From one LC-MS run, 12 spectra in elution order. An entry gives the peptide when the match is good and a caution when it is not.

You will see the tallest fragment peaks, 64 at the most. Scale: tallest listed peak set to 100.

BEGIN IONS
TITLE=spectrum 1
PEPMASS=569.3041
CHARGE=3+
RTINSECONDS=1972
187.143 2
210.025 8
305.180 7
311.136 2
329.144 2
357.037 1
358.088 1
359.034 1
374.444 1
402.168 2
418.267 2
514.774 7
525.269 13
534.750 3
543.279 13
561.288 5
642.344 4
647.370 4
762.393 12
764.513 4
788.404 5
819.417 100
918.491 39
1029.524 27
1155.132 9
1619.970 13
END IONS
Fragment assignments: [(187.143, "a2"), (305.180, "y3"), (418.267, "y4"), (514.774, "y10-H2O 2+"), (543.279, "b6-H2O"), (561.288, "b6"), (642.344, "b7-H2O"), (647.370, "y6"), (762.393, "y7"), (788.404, "b8"), (819.417, "y8"), (918.491, "y9"), (1029.524, "y10-NH3")]
Match: LTSGTTVQVGDQTITGK
Match confidence: fairly high, 90%
Molecular formula: C71H124N20O28
Theoretical neutral mass: 1704.8894 Da
Bond coverage: 7 of 16
Neutral mass: 1704.890 Da
Residues the ladder does not order: L1-T6, V7-Q8, Q12-T13, T15-K17

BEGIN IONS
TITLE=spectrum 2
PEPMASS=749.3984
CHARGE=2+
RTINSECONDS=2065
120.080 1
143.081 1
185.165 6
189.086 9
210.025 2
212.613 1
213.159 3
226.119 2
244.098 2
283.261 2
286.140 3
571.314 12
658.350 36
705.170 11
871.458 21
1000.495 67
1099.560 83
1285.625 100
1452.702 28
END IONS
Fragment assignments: [(185.165, "a2"), (213.159, "b2"), (571.314, "y5"), (658.350, "y6"), (871.458, "y8"), (1000.495, "y9"), (1099.560, "y10"), (1285.625, "y12")]
Match: IVGEVENVSPGIER
Match confidence: fairly high, 90%
Molecular formula: C64H108N18O23
Theoretical neutral mass: 1496.7835 Da
Bond coverage: 6 of 13
Neutral mass: 1496.782 Da
Residues the ladder does not order: I1-V2, G3-E4, N7-V8, P10-R14

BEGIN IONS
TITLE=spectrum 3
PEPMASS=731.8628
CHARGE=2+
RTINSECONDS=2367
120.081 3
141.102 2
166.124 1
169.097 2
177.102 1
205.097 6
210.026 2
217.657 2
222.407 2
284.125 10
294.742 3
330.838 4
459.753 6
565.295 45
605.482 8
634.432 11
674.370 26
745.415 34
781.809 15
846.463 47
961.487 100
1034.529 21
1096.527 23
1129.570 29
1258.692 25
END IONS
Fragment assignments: [(120.081, "F immonium"), (141.102, "PA-CO internal"), (169.097, "PA internal"), (177.102, "a2"), (205.097, "b2"), (565.295, "y11 2+"), (674.370, "y6"), (745.415, "y7"), (846.463, "y8"), (961.487, "y9"), (1129.570, "y11")]
Match: FGEPADTATADLVR
Match confidence: fairly high, 90%
Molecular formula: C63H99N17O23
Theoretical neutral mass: 1461.7100 Da
Bond coverage: 6 of 13
Neutral mass: 1461.711 Da
Residues the ladder does not order: F1-G2, P4-A5, T9-R14

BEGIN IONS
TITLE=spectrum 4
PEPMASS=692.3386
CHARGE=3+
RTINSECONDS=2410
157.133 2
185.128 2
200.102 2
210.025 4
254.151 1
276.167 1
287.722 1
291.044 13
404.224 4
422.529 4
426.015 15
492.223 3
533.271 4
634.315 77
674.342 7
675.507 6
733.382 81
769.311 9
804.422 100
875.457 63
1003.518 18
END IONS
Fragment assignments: [(157.133, "a2"), (185.128, "b2"), (200.102, "AQ internal"), (276.167, "y2"), (404.224, "y3"), (533.271, "y4"), (634.315, "y5"), (733.382, "y6"), (804.422, "y7"), (875.457, "y8"), (1003.518, "y9")]
Match: ALDDANSAAATAQAAVTEQTR
Match confidence: fairly high, 90%
Molecular formula: C83H139N27O35
Theoretical neutral mass: 2073.9927 Da
Bond coverage: 9 of 20
Neutral mass: 2073.994 Da
Residues the ladder does not order: A1-L2, D3-A12, T20-R21

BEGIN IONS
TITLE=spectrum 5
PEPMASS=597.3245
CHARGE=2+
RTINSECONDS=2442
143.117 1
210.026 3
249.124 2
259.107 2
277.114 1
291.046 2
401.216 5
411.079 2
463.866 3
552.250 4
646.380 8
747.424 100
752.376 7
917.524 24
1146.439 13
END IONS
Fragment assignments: [(249.124, "a2"), (259.107, "b2-H2O"), (277.114, "b2"), (646.380, "y6"), (747.424, "y7"), (917.524, "y9")]
Match: EFGITTEAVVK
Match confidence: fairly high, 90%
Molecular formula: C54H88N12O18
Theoretical neutral mass: 1192.6340 Da
Bond coverage: 3 of 10
Neutral mass: 1192.634 Da
Residues the ladder does not order: E1-F2, G3-I4, T6-K11

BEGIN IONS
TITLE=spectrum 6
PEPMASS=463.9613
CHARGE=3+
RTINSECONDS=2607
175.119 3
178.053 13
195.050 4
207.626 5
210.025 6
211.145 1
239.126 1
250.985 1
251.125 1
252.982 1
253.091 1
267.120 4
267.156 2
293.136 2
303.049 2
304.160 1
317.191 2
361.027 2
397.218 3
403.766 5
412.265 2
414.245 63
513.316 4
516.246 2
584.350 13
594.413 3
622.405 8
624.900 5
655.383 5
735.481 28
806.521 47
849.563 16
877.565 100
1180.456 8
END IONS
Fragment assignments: [(175.119, "y1"), (207.626, "y4 2+"), (211.145, "PL internal"), (317.191, "y3"), (397.218, "y4-NH3"), (403.766, "b8 2+"), (412.265, "b4"), (414.245, "y4"), (513.316, "y5"), (584.350, "y6"), (622.405, "b6"), (655.383, "y7"), (735.481, "b7"), (806.521, "b8"), (849.563, "a9"), (877.565, "b9")]
Match: AALRPLLAAVPAAR
Match confidence: high, 99%
Molecular formula: C63H112N20O15
Theoretical neutral mass: 1388.8616 Da
Bond coverage: 8 of 13
Neutral mass: 1388.862 Da
Residues the ladder does not order: A1-R4, P5-L6

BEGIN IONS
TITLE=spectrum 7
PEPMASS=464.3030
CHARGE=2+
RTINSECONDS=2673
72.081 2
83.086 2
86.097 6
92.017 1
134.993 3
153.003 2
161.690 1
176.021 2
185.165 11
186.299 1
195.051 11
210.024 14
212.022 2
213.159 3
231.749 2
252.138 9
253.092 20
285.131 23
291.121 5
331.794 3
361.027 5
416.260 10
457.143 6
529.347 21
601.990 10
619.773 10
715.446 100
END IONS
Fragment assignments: [(72.081, "V immonium"), (86.097, "L/I immonium"), (185.165, "a2"), (213.159, "b2"), (416.260, "y4"), (529.347, "y5"), (715.446, "y7")]
Match: LVSVIGALR
Match confidence: fairly high, 90%
Molecular formula: C42H78N12O11
Theoretical neutral mass: 926.5913 Da
Bond coverage: 3 of 8
Neutral mass: 926.591 Da
Residues the ladder does not order: L1-V2, S3-V4, G6-R9

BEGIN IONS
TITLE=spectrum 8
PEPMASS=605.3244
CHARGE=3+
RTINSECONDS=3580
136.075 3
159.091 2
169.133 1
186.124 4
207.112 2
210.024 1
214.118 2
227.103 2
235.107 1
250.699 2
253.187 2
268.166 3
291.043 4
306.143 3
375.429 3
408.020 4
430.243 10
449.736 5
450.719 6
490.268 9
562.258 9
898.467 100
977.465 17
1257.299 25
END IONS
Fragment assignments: [(136.075, "Y immonium"), (207.112, "a2"), (235.107, "b2"), (268.166, "PVA internal"), (306.143, "b3"), (449.736, "y8 2+"), (898.467, "y8")]
Match: AYAMPVAVLPSGIFYSK
Match confidence: low, 60%
Neutral mass: 1812.951 Da

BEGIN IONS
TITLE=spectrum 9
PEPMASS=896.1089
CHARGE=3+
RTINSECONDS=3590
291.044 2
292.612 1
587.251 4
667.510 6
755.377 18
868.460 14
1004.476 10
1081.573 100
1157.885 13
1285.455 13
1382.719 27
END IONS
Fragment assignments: [(755.377, "y7"), (868.460, "y8"), (1081.573, "y11"), (1382.719, "y14")]
Match: DAQGNTGTMIDSITSLGGVISGAHVER
Match confidence: low, 60%
Neutral mass: 2685.305 Da

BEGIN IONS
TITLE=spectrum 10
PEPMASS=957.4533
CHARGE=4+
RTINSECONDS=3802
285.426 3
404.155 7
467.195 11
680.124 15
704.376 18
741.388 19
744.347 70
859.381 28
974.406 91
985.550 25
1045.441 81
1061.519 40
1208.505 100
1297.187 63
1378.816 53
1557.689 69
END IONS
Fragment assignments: [(744.347, "y5"), (859.381, "y6"), (974.406, "y7"), (1045.441, "y8"), (1061.519, "b10"), (1208.505, "y9"), (1557.689, "y12")]
Match: TFIDQVTQAGVVQLSPANTSPDFTTYADDGYYWR
Match confidence: low, 60%
Neutral mass: 3825.784 Da

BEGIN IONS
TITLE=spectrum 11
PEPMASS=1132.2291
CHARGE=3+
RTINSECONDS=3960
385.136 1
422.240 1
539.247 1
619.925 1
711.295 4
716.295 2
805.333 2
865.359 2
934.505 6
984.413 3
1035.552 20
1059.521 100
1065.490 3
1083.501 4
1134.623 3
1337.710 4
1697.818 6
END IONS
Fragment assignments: [(385.136, "PDGD internal"), (422.240, "y4"), (539.247, "PPTNE internal"), (934.505, "y10"), (1035.552, "y11"), (1059.521, "y22 2+"), (1134.623, "y12")]
Match: VSPDGDVYAFLLPPTNEGDATTVTGGGELVGAFK
Match confidence: low, 60%
Neutral mass: 3393.665 Da

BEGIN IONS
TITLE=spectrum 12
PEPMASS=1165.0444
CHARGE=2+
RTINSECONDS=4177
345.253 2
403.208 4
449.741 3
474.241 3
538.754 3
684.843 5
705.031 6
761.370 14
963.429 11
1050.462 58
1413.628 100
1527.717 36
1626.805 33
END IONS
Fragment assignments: [(403.208, "y3"), (474.241, "y4"), (761.370, "y6"), (963.429, "y8"), (1050.462, "y9"), (1413.628, "y12")]
Match: SSDEITAVLSYLSSDTWANNR
Match confidence: fairly high, 90%
Molecular formula: C99H153N27O38
Theoretical neutral mass: 2328.0870 Da
Bond coverage: 6 of 20
Neutral mass: 2328.074 Da
Residues the ladder does not order: S1-L9, S10-L12, S14-D15, T16-W17, N19-R21

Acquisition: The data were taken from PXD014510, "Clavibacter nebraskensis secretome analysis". In terms of species, the sample is from Clavibacter nebraskensis NCPPB 2581. Experimental condition: material: bacterial secretome; strain: DOAB232 (weakly aggressive); medium: tomato xylem sap (non-host). Cleaved with trypsin. Tandem mass spectra were obtained on Q Exactive.